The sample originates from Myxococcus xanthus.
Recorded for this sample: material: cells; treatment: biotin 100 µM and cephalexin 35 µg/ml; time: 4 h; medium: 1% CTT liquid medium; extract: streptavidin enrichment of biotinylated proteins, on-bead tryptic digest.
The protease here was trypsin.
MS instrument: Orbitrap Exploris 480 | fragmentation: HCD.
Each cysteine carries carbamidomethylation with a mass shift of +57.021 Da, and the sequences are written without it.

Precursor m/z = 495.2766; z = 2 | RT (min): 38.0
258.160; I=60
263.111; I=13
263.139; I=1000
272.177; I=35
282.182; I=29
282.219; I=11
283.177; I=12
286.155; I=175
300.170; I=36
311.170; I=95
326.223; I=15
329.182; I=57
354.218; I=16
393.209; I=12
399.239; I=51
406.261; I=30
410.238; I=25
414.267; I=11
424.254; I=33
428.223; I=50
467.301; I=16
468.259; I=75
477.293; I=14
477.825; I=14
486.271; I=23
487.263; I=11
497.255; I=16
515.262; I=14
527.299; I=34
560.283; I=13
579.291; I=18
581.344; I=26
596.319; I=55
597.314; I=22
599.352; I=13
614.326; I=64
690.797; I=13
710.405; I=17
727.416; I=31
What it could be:
#1 VWLQSLPF (confidence 0.95)
Monoisotopic mass: 988.5382 Da
Precursor error: +0.4 ppm
Intensity explained: 77%
Neutral mass: 988.539 Da
Order taken from the database: V1-W2, P7-F8
Peak assignments:
258.160; I=60 a2
263.111; I=13 none
263.139; I=1000 y2
272.177; I=35 internal WL-CO
282.182; I=29 none
282.219; I=11 none
283.177; I=12 none
286.155; I=175 b2
300.170; I=36 internal WL
311.170; I=95 internal LQS-H2O
326.223; I=15 none
329.182; I=57 internal LQS
354.218; I=16 none
393.209; I=12 none
399.239; I=51 b3
406.261; I=30 none
410.238; I=25 none
414.267; I=11 none
424.254; I=33 none
428.223; I=50 none
467.301; I=16 none
468.259; I=75 none
477.293; I=14 none
477.825; I=14 none
486.271; I=23 prec-H2O 2+
487.263; I=11 none
497.255; I=16 none
515.262; I=14 internal WLQS
527.299; I=34 b4
560.283; I=13 none
579.291; I=18 none
581.344; I=26 none
596.319; I=55 b5-H2O
597.314; I=22 none
599.352; I=13 none
614.326; I=64 b5
690.797; I=13 none
710.405; I=17 none
727.416; I=31 b6